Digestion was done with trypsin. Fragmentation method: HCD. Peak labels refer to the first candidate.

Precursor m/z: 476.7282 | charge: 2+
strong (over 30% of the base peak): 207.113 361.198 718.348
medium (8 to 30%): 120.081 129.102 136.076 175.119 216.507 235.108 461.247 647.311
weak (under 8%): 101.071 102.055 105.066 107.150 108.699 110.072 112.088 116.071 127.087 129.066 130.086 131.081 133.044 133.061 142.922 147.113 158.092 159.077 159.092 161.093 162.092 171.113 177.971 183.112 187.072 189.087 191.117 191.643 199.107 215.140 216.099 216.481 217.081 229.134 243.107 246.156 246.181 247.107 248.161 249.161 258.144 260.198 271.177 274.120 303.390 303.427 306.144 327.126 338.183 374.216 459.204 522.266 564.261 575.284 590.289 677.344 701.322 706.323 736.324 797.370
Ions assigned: y1 = 175.119, y2 = 246.156, y3 = 374.216, y4 = 461.247, y5 = 590.289, y6 = 647.311, y7 = 718.348, b2 = 235.108, b3 = 306.144, y1-NH3 = 158.092, y7-NH3 = 701.322, a2 = 207.113, internal AG = 129.066, internal GE-CO = 159.077, internal GE = 187.072, internal ES-CO = 189.087, internal SQ = 216.099, internal ES = 217.081, Q immonium = 101.071, E immonium = 102.055, R-NH3 immonium = 112.088, F immonium = 120.081
Sequence: SFAGESQAR - 0.99
Intensity explained: 64%
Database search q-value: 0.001
Neutral mass: 951.442 Da
Termini: one end was not made by the enzyme
Residues whose order the peaks leave open: S1-F2